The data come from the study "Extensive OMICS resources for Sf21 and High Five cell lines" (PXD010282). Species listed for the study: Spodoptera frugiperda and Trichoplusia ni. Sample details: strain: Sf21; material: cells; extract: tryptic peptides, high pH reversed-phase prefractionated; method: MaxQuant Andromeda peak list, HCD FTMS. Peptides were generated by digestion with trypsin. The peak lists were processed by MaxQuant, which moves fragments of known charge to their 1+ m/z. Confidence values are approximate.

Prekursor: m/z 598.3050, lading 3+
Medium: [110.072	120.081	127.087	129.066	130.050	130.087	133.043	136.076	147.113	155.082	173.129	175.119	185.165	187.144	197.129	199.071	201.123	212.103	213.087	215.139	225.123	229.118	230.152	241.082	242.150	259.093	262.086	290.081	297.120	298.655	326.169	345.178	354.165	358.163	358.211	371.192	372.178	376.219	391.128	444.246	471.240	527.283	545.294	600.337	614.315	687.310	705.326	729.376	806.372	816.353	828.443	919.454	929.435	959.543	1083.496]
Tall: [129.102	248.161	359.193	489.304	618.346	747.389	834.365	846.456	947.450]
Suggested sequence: KTDVTC[+57.0215]ELVEELQTK
Confidence: firm, 99%
Modifications: carbamidomethylation on C6
Formula: C75H129N19O29S
Calculated mass: 1791.8924 Da
Order taken from the database: K1-T2
Peak labels:
747.389 → y6
834.365 → b7
846.456 → y7
947.450 → b8
248.161 → y2
129.102 → y1-18
489.304 → y4
618.346 → y5
359.193 → y3-17
729.376 → y6-18
133.043 → imm(C(cam))
527.283 → b5-18
290.081 → internal-C[+57.0215]E
376.219 → y3
259.093 → internal-EE
705.326 → b6
147.113 → y1
229.118 → internal-VE
358.211 → y3-18
545.294 → b5
201.123 → internal-VT
444.246 → b4
242.150 → internal-LQ
391.128 → internal-TC[+57.0215]E
262.086 → internal-TC[+57.0215]
358.163 → internal-VEE
372.178 → internal-EEL
230.152 → b2
687.310 → b6-18
816.353 → b7-18
354.165 → internal-EEL-18
806.372 → a7
130.087 → y1-17
919.454 → a8
241.082 → internal-EE-18
600.337 → y5-18
345.178 → b3
929.435 → b8-18
371.192 → internal-ELQ
959.543 → y8
173.129 → internal-VT-28
828.443 → y7-18